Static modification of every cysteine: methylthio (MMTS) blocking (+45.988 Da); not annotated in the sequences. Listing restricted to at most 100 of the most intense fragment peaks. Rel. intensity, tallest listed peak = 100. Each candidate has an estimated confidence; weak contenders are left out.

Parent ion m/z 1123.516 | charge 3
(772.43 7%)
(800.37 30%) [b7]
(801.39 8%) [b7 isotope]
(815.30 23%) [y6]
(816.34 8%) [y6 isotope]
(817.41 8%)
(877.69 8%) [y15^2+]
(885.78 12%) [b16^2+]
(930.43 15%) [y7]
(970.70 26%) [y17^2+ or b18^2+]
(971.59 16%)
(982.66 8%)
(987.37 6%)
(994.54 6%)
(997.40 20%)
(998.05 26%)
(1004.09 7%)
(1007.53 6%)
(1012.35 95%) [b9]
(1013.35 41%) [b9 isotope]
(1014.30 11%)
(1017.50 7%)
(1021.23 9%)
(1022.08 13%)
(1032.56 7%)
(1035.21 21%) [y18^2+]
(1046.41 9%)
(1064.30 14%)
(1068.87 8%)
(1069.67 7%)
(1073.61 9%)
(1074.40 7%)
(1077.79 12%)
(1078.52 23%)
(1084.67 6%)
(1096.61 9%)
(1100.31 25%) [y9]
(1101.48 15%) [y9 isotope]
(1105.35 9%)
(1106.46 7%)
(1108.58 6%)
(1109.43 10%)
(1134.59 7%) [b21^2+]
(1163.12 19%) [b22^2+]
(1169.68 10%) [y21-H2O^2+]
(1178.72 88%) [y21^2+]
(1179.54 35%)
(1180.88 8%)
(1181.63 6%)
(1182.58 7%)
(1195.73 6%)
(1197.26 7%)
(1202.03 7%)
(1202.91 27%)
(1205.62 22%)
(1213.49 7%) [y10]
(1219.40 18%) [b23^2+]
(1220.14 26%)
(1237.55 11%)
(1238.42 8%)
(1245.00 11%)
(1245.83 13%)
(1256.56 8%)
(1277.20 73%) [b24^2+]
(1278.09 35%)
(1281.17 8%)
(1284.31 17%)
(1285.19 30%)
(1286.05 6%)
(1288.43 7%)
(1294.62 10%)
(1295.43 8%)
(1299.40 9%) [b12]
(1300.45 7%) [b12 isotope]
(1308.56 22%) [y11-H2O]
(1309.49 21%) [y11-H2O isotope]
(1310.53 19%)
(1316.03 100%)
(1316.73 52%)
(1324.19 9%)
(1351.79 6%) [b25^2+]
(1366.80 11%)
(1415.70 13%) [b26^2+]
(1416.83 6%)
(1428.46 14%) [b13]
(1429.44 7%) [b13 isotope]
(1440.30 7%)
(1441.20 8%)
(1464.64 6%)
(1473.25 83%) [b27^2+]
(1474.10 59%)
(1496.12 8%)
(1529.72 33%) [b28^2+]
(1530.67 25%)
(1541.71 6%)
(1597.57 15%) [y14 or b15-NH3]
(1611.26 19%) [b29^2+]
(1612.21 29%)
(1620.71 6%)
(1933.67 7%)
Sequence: GREEQAEPDGTEEGERVATLLGIDCQDLYK via the M+1 peak (90%)
Formula: C139H223N39O54S2; Theoretical neutral mass: 3366.5344 Da; Intensity explained: 45%; Backbone bonds with an ion: 16 of 29; Organism: Bemisia tabaci; Neutral mass: 3367.526 Da (M+1 peak); Order not shown by the fragments: G1-E7, P8-D9, G10-E12, G14-E15, V17-L20

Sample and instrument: The sample originates from Bemisia tabaci. Experimental condition: material: whole adult insects; medium: cotton seedlings. Enzymatic digestion was performed using trypsin. The experiment used LTQ Orbitrap Velos as its mass spectrometer. Fragment tolerance: 0.5 m/z.